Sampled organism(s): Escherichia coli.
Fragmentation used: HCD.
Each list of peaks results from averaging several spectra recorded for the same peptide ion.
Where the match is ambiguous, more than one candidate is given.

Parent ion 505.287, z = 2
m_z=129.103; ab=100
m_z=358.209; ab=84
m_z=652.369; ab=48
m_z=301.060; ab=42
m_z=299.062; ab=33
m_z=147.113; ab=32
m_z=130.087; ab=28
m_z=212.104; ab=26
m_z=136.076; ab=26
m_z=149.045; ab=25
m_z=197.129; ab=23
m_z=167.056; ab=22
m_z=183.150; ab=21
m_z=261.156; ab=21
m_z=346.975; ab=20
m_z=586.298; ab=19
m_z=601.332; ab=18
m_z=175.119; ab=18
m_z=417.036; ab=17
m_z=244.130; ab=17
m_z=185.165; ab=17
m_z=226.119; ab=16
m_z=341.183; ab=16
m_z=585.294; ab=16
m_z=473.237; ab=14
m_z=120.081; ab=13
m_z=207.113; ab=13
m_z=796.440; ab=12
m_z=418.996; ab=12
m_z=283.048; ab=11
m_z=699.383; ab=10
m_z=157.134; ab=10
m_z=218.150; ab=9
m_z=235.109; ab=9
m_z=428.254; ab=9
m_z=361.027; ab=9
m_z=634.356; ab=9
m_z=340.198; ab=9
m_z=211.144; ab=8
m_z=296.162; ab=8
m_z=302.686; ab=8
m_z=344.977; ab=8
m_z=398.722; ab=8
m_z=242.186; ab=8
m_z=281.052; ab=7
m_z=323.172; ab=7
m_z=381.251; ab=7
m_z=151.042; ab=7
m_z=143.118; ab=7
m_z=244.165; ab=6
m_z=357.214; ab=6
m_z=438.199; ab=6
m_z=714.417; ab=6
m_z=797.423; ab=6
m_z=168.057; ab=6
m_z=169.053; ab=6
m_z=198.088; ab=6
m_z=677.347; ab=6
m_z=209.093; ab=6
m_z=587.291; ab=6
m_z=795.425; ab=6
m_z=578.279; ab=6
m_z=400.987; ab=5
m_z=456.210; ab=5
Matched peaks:
m/z 147.11: y1+ +K
m/z 261.16: y2+ +N
m/z 358.21: y3+ +P
m/z 473.24: y4+ +D
m/z 601.33: y5+ +K
m/z 714.42: y6+ +L
m/z 296.16: b3+ +Q[Gln->pyro-Glu]LA
m/z 652.37: b6+ +LKD
m/z 129.10: y1-H2O+
m/z 130.09: y1-NH3+
m/z 244.13: y2-NH3+
m/z 340.20: y3-H2O+
m/z 341.18: y3-NH3+
m/z 456.21: y4-NH3+
m/z 207.11: b2-H2O+
m/z 634.36: b6-H2O+
m/z 197.13: a2+
m/z 357.21: LKD internal
m/z 428.25: ALKD internal
Peptide call: Q[Gln->pyro-Glu]LALKDPNK
Conf.: 0.99
Intensity explained: 45% | Cleavages seen: 6 of 8 | Residues whose order the peaks leave open: Q1-A3